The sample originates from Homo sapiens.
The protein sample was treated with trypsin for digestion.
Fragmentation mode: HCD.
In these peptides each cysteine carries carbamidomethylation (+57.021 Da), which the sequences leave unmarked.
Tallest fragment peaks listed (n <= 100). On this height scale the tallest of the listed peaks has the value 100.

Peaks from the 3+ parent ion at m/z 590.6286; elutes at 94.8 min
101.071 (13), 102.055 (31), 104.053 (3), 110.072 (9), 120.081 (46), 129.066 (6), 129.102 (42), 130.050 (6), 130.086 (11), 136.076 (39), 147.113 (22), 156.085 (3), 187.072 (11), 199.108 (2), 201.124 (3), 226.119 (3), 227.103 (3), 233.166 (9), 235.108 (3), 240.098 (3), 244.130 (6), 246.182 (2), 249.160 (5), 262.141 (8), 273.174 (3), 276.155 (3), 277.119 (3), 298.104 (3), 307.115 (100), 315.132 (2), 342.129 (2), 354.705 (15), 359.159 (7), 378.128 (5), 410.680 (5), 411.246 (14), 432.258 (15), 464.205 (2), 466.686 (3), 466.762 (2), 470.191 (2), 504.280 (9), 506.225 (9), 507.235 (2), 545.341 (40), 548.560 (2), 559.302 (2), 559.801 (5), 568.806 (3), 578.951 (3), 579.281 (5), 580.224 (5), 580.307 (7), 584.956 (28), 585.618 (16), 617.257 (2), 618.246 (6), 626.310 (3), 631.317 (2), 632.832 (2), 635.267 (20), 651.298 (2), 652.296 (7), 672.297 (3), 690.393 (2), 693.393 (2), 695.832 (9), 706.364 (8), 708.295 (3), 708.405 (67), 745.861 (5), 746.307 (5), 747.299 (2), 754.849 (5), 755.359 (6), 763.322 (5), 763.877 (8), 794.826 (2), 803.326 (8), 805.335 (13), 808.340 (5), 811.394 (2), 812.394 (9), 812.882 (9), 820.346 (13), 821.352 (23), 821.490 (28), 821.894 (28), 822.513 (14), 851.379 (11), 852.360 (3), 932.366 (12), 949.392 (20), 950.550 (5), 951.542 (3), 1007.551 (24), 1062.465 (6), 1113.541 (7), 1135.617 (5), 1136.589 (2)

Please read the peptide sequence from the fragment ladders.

With a charge of 3+, the precursor at m/z 590.6286 amounts to 1768.864 Da as a neutral molecule.

For the y series, read from the C-terminus and start from water plus a proton (19.018):
y1 147.113: +128.095 = K
y2 276.155: +129.042 = E
y3 432.258: +156.103 = R
y4 545.341: +113.083 = L/I
y5 708.405: +163.064 = Y
y6 821.490: +113.085 = L/I
y? 1007.551: +186.061 = a gap consistent with W, or A + D, or E + G
y? 1135.617: +128.066 = Q
How far from the last y ion to MH+? 634.25 = an open gap

Reading from the N-terminal end, the b series starts at a proton (1.007):
b2 244.130: +243.123 = a gap consistent with D + K, or R + S
b3 359.159: +115.029 = D
b4 506.225: +147.066 = F
b5 635.267: +129.042 = E
b6 763.322: +128.055 = Q
b7 820.346: +57.024 = G
b8 949.392: +129.046 = E
b9 1062.465: +113.073 = L/I

The steps fix <243.123>DFEQGELYLREK, where a mass stands for residues that they leave open. Leu and Ile weigh the same, so both are written L.

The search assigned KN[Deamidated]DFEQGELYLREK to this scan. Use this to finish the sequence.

- KN[Deamidated]: calculated 243.122, observed 243.123
Its calculated mass is 1768.863 Da, and the precursor gives 1768.864.

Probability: 99%
Peak assignments:
101.071 → imm(Q)
102.055 → imm(E)
120.081 → imm(F)
129.102 → y1-H2O
130.086 → y1-NH3
136.076 → imm(Y)
147.113 → y1
187.072 → int GE
226.119 → b2-H2O
227.103 → b2-NH3
244.130 → b2
273.174 → y4++
276.155 → y2
277.119 → int FE
315.132 → int EQG
342.129 → b3-NH3
354.705 → y5++
359.159 → b3
378.128 → int N[Deamidated]DF
410.680 → b7++
411.246 → y6++
432.258 → y3
466.686 → b8-NH3++
466.762 → y7-H2O++
504.280 → y8++
506.225 → b4
545.341 → y4
559.302 → y9-H2O++
559.801 → y9-NH3++
584.956 → p-NH3+++
617.257 → b5-H2O
618.246 → b5-NH3
632.832 → y10++
635.267 → b5
690.393 → y5-H2O
706.364 → y11++
708.405 → y5
746.307 → b6-NH3
755.359 → y12-NH3++
763.322 → b6
763.877 → y12++
803.326 → b7-NH3
812.394 → b13++
812.882 → y13-NH3++
820.346 → b7
821.490 → y6
932.366 → b8-NH3
949.392 → b8
1007.551 → y8
1062.465 → b9
1135.617 → y9